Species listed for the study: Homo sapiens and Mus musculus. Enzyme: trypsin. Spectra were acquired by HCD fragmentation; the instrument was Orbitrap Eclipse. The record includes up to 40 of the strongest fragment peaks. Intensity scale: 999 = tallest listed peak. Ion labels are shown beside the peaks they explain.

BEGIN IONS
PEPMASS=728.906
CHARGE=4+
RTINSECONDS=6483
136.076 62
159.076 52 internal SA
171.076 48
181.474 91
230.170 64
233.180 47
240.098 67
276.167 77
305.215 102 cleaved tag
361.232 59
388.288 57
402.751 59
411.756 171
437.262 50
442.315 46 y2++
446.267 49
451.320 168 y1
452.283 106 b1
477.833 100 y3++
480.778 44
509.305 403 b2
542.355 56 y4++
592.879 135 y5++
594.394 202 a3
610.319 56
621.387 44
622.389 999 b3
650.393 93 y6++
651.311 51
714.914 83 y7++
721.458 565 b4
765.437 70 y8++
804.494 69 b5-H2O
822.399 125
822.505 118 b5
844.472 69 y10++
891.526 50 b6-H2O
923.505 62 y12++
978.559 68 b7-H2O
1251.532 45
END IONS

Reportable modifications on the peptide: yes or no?
Yes, namely a TMTpro tag on the N-terminus, a TMTpro tag on K19 and a TMTpro tag on K20.

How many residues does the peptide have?
Number of residues: 20.

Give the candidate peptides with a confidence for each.
#1 [TMTpro]-FGIVTSSAGTGTTEDTEAK[TMTpro]K[TMTpro] (99%)

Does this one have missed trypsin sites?
The count is 1, after K19.